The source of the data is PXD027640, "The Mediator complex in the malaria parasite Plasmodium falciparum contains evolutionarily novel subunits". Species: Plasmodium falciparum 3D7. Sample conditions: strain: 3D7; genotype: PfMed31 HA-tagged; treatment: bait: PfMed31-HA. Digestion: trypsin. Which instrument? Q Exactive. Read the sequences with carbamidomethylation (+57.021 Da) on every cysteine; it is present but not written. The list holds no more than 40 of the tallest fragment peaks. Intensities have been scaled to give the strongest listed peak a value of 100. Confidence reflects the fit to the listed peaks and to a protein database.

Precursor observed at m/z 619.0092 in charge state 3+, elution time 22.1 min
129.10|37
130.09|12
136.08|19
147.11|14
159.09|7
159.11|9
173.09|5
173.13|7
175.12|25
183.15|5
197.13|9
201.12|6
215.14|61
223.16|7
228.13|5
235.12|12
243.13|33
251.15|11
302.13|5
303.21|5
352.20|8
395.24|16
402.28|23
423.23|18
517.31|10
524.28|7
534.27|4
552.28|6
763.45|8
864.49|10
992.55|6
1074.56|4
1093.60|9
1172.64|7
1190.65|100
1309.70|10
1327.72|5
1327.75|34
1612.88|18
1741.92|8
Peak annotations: y1 +R at 175.12, y2 +K at 303.21, y3 +V at 402.28, y4 +D at 517.31, y6 +VF at 763.45, y7 +T at 864.49, y8 +Q at 992.55, y9 +T at 1093.60, y10 +P at 1190.65, y11 +H at 1327.72, y14 +ATL at 1612.88, y15 +E at 1741.92, b2 +LE at 243.13, y10-H2O at 1172.64, y11-H2O at 1309.70, b10-H2O at 1074.56, a2 at 215.14, internal AT at 173.09, internal TV-CO at 173.13, internal TV at 201.12, internal LH-CO at 223.16, internal HP at 235.12, internal LH at 251.15, internal EAT at 302.13, internal TLH at 352.20, internal ATLH at 423.23
Leading candidate: LEATLHPTQTVFDVKR (confidence 99%)
Elemental formula: C83H135N23O25; Precursor mass error: +3.1 ppm; Matched intensity: 70%; Bonds covered: 12 of 15; Protein: Endoplasmic reticulum chaperone BIP (PF3D7_0917900, Q8I2X4); Protein positions: 81-96; Species: Plasmodium falciparum; Precursor neutral mass: 1854.006 Da; Order not shown by the fragments: A3-L5, V11-F12